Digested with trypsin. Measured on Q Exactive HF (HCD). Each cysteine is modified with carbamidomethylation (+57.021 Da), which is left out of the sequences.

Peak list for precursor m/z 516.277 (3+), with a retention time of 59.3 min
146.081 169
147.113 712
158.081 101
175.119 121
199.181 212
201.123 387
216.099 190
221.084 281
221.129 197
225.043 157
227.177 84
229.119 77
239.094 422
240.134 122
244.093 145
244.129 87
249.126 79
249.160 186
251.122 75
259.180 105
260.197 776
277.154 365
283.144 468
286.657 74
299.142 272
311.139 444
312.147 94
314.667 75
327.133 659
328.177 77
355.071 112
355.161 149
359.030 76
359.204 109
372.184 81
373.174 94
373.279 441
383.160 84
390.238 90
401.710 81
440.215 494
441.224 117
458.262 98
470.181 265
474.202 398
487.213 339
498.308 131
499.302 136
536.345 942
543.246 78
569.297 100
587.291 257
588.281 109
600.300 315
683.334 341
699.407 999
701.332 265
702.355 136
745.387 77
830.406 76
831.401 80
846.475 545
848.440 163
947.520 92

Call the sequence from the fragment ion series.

In neutral form, the 3+ precursor at m/z 516.277 has a mass of 1545.809 Da.

From the C-terminus, the y series, with water plus one proton (19.018) as its origin:
y1 147.113: +128.095 = K
y2 260.197: +113.084 = L/I
y3 373.279: +113.082 = L/I
y4 536.345: +163.066 = Y
y5 699.407: +163.062 = Y
y6 846.475: +147.068 = F
y7 947.520: +101.045 = T
From the last y ion to the intact peptide (MH+): 599.30 = a gap, not read here

b ladder from the N-terminus, baseline proton = 1.007:
b2 244.093: +243.086 = possibly D + Q, or E + N, or G + W
b3 372.184: +128.091 = K
b4 487.213: +115.029 = D
b5 600.300: +113.087 = L/I

The steps fix {243.086}KDLTFYYLLK, where a mass stands for residues that they leave open. I and L are not distinguished.

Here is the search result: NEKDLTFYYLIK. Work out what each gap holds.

243.086 Da is NE, whose residues add up to 243.086.
Peptide mass: 1545.808 Da (calculated).

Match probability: 0.99
Matched peaks:
ion	m/z
y1	147.11
int(LI-28)	199.18
int(DL-28)	201.12
a2	216.10
int(LI)	227.18
int(DL)	229.12
b2	244.09
int(KD)	244.13
int(YL-28)	249.16
y2	260.20
int(YL)	277.15
int(FY-28)	283.14
int(FY)	311.14
int(YY)	327.13
b3-17	355.16
b3	372.18
int(EKD)	373.17
y3	373.28
int(YLI)	390.24
int(YYL)	440.22
int(KDLT)	458.26
b4-17	470.18
int(FYY)	474.20
b4	487.21
y4	536.35
b5	600.30
b6-18	683.33
y5	699.41
b7-18	830.41
y6	846.48
y7	947.52